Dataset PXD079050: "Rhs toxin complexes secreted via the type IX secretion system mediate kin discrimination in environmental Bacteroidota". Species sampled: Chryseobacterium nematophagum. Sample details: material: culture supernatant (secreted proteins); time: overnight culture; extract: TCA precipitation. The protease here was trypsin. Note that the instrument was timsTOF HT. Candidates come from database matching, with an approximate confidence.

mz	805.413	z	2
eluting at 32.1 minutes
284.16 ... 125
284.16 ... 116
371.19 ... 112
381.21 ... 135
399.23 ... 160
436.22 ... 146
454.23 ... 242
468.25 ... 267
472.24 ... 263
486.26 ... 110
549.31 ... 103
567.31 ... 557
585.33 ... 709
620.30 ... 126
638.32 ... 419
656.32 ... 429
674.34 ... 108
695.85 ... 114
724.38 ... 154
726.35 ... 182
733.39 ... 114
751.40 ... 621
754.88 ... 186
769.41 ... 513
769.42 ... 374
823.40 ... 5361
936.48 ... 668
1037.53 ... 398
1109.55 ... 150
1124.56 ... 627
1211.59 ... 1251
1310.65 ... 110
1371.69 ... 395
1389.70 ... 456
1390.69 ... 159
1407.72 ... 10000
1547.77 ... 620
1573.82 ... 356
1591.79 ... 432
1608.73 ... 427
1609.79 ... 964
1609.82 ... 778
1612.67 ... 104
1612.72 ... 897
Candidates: {"TTPVSSTIPSGNSFSK": "99%"}
Molecular formula: C69H112N18O26 | Backbone bonds with an ion: 11 of 15 | From protein: T9SS C-terminal target domain-containing protein (D1632_13480, A0A3M7L7M7) | Position in protein: 550-565 | Protein's organism: Chryseobacterium nematophagum | Precursor neutral mass: 1608.811 Da | Residues the ladder does not order: S10-N12, F14-K16
Peak annotations:
1407.72  y_14
823.40  y_8
1211.59  y_12
1609.82  precursor
585.33  internal PVSSTI
936.48  y_9
1124.56  y_11
769.41  b_8-H2O
1389.70  y_14-H2O
656.32  b_7-H2O
1037.53  y_10
468.25  y_4
472.24  internal PVSST
754.88  y_15(2+)
726.35  y_7
399.23  b_4
1390.69  y_14-NH3
381.21  y_3
695.85  y_14-NH3(2+)
371.19  internal PVSS
486.26  b_5
1310.65  y_13
674.34  b_7